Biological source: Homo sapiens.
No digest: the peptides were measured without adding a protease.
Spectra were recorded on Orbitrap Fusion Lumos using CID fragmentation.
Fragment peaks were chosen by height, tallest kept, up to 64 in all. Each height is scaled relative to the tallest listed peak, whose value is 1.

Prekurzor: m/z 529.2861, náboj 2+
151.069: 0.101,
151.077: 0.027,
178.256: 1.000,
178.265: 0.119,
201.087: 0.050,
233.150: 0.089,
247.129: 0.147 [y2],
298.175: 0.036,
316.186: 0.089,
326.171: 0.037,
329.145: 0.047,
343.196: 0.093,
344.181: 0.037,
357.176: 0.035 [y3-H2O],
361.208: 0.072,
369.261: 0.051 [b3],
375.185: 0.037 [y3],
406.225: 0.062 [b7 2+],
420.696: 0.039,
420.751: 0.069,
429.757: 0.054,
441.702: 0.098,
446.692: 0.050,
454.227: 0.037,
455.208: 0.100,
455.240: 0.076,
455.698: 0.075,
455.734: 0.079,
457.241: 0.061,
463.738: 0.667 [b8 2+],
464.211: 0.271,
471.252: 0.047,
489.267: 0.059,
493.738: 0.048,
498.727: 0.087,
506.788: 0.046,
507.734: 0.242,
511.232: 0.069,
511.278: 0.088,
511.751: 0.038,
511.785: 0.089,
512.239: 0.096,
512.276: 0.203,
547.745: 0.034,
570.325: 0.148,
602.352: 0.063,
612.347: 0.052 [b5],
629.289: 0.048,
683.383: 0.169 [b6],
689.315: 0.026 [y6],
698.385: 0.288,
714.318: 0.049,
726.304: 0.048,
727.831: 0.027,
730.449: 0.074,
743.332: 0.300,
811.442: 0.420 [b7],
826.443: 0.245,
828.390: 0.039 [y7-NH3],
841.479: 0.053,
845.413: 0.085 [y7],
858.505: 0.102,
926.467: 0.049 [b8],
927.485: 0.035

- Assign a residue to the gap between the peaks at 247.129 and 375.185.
  The interval measures 128.056 and matches glutamine (Q), residue mass 128.059.

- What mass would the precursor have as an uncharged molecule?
  M = (m/z − 1.00728) × 2 = 1056.558 Da.

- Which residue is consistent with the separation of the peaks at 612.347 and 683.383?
  The gap amounts to 71.036; the matching residue is alanine (A) at residue mass 71.037.

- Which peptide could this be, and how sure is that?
  LVRQDAQDL - near certain
Likely interfering peptide: AEQKLQQTL, charge 2, m/z 529.80; its peaks: b2 201.09, y2 233.15, b3 329.15, y3 361.21, b4 457.24, y4 489.27, b5 570.33, y5 602.35, b6 698.39, y6 730.45, b7 826.44, y7 858.51, b8 927.49